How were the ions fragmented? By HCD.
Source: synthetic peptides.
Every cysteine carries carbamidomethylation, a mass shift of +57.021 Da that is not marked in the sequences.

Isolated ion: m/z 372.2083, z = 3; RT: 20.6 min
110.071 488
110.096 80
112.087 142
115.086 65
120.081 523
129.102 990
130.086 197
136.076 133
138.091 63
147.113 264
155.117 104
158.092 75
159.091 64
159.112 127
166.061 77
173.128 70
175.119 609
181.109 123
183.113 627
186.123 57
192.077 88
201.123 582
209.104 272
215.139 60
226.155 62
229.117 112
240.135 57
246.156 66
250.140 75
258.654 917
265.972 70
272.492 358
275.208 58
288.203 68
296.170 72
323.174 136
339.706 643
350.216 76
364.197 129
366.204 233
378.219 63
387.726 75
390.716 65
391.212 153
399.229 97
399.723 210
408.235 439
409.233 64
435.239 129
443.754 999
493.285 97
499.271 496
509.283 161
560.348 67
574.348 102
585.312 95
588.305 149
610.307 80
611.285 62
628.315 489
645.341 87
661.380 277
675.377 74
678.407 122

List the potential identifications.
EVAHSFRIR [0.99]

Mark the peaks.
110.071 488 immonium H
110.096 80 ?
112.087 142 immonium R-NH3
115.086 65 ?
120.081 523 immonium F
129.102 990 ?
130.086 197 ?
136.076 133 ?
138.091 63 ?
147.113 264 ?
155.117 104 ?
158.092 75 y1-NH3
159.091 64 ?
159.112 127 ?
166.061 77 ?
173.128 70 ?
175.119 609 y1
181.109 123 internal AH-CO
183.113 627 ?
186.123 57 ?
192.077 88 ?
201.123 582 a2
209.104 272 internal AH
215.139 60 ?
226.155 62 ?
229.117 112 b2
240.135 57 ?
246.156 66 ?
250.140 75 ?
258.654 917 ?
265.972 70 ?
272.492 358 y6(3+)
275.208 58 ?
288.203 68 y2
296.170 72 y7(3+)
323.174 136 ?
339.706 643 y5(2+)
350.216 76 ?
364.197 129 ?
366.204 233 precursor-H2O(3+)
378.219 63 ?
387.726 75 ?
390.716 65 ?
391.212 153 internal SFR
399.229 97 y6-H2O(2+)
399.723 210 y6-NH3(2+)
408.235 439 y6(2+)
409.233 64 ?
435.239 129 y7-NH3(2+)
443.754 999 y7(2+)
493.285 97 y8(2+)
499.271 496 ?
509.283 161 ?
560.348 67 ?
574.348 102 y4-NH3
585.312 95 ?
588.305 149 ?
610.307 80 ?
611.285 62 ?
628.315 489 ?
645.341 87 ?
661.380 277 y5-NH3
675.377 74 ?
678.407 122 y5